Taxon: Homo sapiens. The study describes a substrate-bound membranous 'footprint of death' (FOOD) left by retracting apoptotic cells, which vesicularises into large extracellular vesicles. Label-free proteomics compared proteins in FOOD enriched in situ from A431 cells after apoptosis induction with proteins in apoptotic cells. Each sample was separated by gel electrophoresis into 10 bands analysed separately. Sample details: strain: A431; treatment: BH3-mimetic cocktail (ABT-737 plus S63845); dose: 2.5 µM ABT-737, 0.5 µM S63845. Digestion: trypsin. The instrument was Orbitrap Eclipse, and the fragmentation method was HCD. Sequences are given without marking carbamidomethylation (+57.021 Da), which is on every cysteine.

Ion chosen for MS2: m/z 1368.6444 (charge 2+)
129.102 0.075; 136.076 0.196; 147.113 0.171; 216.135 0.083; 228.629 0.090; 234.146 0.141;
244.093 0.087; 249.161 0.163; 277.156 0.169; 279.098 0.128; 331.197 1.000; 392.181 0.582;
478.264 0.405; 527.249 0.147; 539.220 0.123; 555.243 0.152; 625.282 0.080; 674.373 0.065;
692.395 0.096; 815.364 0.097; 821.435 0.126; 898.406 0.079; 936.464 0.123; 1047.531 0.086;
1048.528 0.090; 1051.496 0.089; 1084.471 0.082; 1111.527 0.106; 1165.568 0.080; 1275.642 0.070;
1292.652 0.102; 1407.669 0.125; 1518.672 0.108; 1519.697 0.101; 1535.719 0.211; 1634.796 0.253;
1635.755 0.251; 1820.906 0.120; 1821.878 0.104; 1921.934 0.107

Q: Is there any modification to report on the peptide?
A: Yes: oxidation on M6.

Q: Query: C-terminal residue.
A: Lysine (K)

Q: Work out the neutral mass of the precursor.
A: 2735.274 Da, obtained as 2 × (m/z − 1.00728).

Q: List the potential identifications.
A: YIDYLM[Oxidation]TWVQDQLDDETLFPSK - confident, 99%

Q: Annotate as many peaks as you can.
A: y1-H2O 129.102, imm Y 136.076, y1 147.113, y2-H2O 216.135, y2 234.146, internal QD 244.093, a2 249.161, b2 277.156, internal DY 279.098, y3 331.197, b3 392.181, y4 478.264, a4 527.249, internal DYLM[Oxidation] 539.220, b4 555.243, y6 692.395, b6 815.364, y7 821.435, b7-H2O 898.406, y8 936.464, y9 1051.496, b8-H2O 1084.471, y11 1292.652, y12 1407.669, y13-NH3 1518.672, y13 1535.719, y14 1634.796, y15 1820.906, y16 1921.934

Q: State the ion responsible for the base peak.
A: m/z 331.197 is identified as y3, representing the last 3 residues (PSK), charge 1+.